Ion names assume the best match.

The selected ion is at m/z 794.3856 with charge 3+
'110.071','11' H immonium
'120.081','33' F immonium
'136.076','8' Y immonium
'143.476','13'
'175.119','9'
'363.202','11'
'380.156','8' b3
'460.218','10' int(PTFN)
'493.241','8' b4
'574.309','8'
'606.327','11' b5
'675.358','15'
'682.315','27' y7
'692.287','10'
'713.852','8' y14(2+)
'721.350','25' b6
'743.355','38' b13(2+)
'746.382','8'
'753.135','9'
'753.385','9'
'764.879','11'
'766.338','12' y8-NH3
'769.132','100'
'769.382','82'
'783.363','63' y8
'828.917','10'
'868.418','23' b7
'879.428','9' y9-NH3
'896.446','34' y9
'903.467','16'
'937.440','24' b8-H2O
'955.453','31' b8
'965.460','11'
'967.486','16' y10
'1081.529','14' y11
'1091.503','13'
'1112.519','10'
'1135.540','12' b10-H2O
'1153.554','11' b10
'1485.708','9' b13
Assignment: [Delta:H(2)C(2)]-HTDILDFSPTFNAITGYNGSGK (0.35); alternatively another sequence or form (0.65)
Measured neutral mass: 2380.135 Da

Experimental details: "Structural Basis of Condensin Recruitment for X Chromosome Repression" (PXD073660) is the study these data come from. Sample source (organism): Caenorhabditis elegans. Experimental condition: treatment: BS3 cross-linking; dose: 0.5 mM BS3; extract: in-gel trypsin digest of cross-linked bands. Protein cleavage by trypsin. These spectra were measured on Orbitrap Ascend.